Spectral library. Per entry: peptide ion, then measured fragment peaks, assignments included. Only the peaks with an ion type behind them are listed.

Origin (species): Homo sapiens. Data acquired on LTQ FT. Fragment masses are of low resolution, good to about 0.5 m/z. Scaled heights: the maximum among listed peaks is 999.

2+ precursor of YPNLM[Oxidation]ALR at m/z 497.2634
[175.06,37] = y(1);[233.07,194] = a(2);[261.05,127] = b(2);[359.14,518] = y(3);[360.28,87] = y(3) iso1;[367.20,262] = y(6)(2+);[618.29,116] = b(5)-NH3;[619.39,143] = y(5);[635.20,149] = b(5);[636.17,42] = b(5) iso1;
[733.44,999] = y(6);[734.43,208] = y(6) iso1
Match confidence: 98%

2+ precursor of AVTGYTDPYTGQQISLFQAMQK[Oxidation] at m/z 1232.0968
[493.38,168] = y(4);[768.43,215] = y(6);[769.30,88] = y(6) iso1;[878.75,194] = y(15)(2+);[881.54,79] = y(7);[968.47,999] = y(8) or b(9);[986.59,197] = y(17)(2+);[1068.36,170] = y(18)(2+);[1209.79,130] = y(10);[1365.73,91] = b(13)-NH3;
[1394.62,83] = y(12);[1477.75,136] = b(14)-H2O or y(13)-H2O;[1495.70,542] = y(13) or b(14);[1677.80,116] = b(16)-H2O;[1695.97,307] = b(16);[1755.83,757] = y(15);[1756.83,595] = y(15) iso1;[1843.16,202] = b(17);[1870.96,127] = y(16)
Match confidence: 99%

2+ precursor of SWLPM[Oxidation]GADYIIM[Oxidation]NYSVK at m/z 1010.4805
[610.34,24] = y(5);[757.20,56] = y(6);[817.56,999] = y(14)(2+);[870.32,74] = y(7);[874.09,376] = y(15)(2+) or b(8);[966.93,44] = y(16)(2+);[983.56,92] = y(8);[1037.27,25] = b(9);[1261.67,46] = y(10);[1263.59,24] = b(11);
[1410.50,27] = b(12);[1633.66,54] = y(14);[1873.86,42] = b(16)
Match confidence: 90%
Other contenders: SWLP[Oxidation]MGADYIIM[Oxidation]NYSVK (10%)

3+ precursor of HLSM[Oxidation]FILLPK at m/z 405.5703
[244.14,76] = y(2);[251.13,43] = b(2);[357.22,87] = y(3);[373.04,909] = b(6)(2+);[470.31,999] = y(4);[471.36,138] = y(4) iso1;[583.41,127] = y(5);[632.33,342] = b(5);[633.35,84] = b(5) iso1
Match confidence: 98%

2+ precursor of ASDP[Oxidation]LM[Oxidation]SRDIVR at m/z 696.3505
[274.02,171] = b(3);[387.33,55] = y(3);[502.29,106] = y(4);[687.18,999] = precursor-H2O(2+);[872.35,200] = b(8)-H2O;[890.49,195] = b(8);[891.58,56] = b(8) iso1;[1005.57,589] = y(8);[1006.59,107] = y(8) iso1;[1118.54,711] = y(9) or b(10)
Match confidence: 99%